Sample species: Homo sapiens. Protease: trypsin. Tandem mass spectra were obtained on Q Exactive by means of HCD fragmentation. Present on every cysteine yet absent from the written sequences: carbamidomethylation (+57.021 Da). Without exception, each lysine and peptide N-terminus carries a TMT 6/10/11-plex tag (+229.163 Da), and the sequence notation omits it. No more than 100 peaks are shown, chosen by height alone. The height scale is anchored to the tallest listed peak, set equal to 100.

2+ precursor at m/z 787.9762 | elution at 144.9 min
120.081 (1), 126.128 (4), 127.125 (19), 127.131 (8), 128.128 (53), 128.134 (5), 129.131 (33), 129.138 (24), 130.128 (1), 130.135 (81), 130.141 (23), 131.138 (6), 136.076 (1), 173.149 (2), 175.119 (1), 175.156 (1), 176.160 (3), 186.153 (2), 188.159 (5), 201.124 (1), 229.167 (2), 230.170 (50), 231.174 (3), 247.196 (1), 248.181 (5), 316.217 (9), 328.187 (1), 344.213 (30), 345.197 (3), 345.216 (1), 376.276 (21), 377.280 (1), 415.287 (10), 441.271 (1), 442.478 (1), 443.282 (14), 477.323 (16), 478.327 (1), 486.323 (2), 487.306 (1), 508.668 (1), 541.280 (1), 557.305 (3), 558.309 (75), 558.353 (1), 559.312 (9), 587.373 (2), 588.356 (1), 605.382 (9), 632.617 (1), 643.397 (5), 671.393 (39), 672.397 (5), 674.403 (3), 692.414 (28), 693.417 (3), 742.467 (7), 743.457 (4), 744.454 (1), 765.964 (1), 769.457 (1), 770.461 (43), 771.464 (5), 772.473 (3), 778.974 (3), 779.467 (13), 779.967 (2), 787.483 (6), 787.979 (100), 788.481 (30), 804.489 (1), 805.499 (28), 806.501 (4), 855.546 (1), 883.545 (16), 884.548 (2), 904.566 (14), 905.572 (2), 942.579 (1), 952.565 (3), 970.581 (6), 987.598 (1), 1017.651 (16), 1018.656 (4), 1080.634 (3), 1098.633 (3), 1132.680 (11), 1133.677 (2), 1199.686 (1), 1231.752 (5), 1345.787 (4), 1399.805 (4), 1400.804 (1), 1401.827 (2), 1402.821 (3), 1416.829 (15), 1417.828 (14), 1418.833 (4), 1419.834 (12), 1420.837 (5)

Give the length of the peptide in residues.
The peptide has 10 residues.

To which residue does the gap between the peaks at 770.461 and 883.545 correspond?
A difference of 113.084 is observed; it matches leucine or isoleucine (L/I), residue mass 113.084.

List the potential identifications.
NVDLVLSQTK
Confidence: 0.99
Other candidates: -

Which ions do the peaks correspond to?
376.276,y1+
477.323,y2+
605.382,y3+
692.414,y4+
805.499,y5+
904.566,y6+
1017.651,y7+
1132.680,y8+
1231.752,y9+
344.213,b1+
443.282,b2+
558.309,b3+
671.393,b4+
770.461,b5+
883.545,b6+
970.581,b7+
1098.633,b8+
1199.686,b9+
587.373,y3-H2O+
588.356,y3-NH3+
674.403,y4-H2O+
541.280,b3-NH3+
952.565,b7-H2O+
1080.634,b8-H2O+
316.217,a1+
415.287,a2+
643.397,a4+
742.467,a5+
855.546,a6+
942.579,a7+
778.974,prec-H2O++
779.467,prec-NH3++
787.979,prec++
201.124,int(LS)
328.187,int(VDL)
441.271,int(DLVL)
230.170,intact tag
126.128,reporter
127.125,reporter
127.131,reporter
128.128,reporter
128.134,reporter
129.131,reporter
129.138,reporter
130.128,reporter
130.135,reporter
130.141,reporter
131.138,reporter
231.174,intact tag 13C
345.216,b1+ 13C
377.280,y1+ 13C
478.327,y2+ 13C
559.312,b3+ 13C
672.397,b4+ 13C
693.417,y4+ 13C
771.464,b5+ 13C
772.473,b5+ 13C2
779.967,prec-NH3++ 13C
788.481,prec++ 13C
806.501,y5+ 13C
884.548,b6+ 13C
905.572,y6+ 13C
1018.656,y7+ 13C
1133.677,y8+ 13C

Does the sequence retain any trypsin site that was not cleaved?
The peptide contains none.

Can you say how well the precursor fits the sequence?
The calculated m/z equals 787.9795; accordingly, the error equals -4.2 ppm.

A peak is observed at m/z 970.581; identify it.
mz=970.581; ion=b7+; description=the first 7 residues (NVDLVLS), charge 1+

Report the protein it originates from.
Laminin subunit beta-3 (LAMB3, Q13751), residues 944 to 953.